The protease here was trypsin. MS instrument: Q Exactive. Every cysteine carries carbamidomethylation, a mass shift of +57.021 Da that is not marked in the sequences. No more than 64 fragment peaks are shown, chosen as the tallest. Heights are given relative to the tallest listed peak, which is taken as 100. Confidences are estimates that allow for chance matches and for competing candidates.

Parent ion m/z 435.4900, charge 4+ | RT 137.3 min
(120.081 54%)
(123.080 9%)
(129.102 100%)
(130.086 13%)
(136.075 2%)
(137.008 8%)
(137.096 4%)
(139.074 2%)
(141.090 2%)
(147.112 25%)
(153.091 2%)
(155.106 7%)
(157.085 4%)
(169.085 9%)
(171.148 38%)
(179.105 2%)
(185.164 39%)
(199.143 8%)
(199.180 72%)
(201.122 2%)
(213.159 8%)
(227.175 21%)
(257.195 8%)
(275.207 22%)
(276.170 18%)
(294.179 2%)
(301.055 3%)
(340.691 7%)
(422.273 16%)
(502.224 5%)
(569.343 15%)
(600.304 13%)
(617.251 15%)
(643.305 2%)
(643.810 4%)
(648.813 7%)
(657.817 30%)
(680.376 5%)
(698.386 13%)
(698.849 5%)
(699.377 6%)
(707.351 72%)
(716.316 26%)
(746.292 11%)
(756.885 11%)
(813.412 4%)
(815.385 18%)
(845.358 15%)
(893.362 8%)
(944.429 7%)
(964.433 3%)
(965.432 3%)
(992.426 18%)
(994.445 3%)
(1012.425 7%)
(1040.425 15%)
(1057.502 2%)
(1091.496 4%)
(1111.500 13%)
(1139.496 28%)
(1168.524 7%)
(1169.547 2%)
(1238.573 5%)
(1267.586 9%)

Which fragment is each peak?
129.102 (y1-H2O), 707.351 (y11++), 199.180 (a2), 120.081 (immonium F), 185.164 (LV-CO internal), 171.148 (VV-CO internal), 657.817 (y10++), 147.112 (y1), 275.207 (y2), 227.175 (b2), 276.170 (FK internal), 422.273 (y3), 569.343 (y4), 130.086 (y1-NH3), 698.386 (y5), 600.304 (y9++), 756.885 (y12++), 213.159 (LV internal), 199.143 (VV internal), 257.195 (y2-H2O), 340.691 (y5-H2O++), 648.813 (y10-H2O++), 680.376 (y5-H2O), 502.224 (DRET internal), 813.412 (y6)

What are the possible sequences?
LLVVDRETDEFFKK
How sure: near certain
Alternatives: none close

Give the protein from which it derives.
Na(+)/H(+) exchange regulatory cofactor NHE-RF1 (NHERF1, F6TPX1, Macaca mulatta), residues 257 to 270; it is shared, with other genes numbering 1.

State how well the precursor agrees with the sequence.
The deviation from the calculated m/z of 435.4898 is +0.4 ppm.

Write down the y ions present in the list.
y1, y2, y3, y4, y5, y6, y9, y10, y11 and y12.

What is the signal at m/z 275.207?
m/z 275.207 is identified as y2, representing the last 2 residues (KK), charge 1+.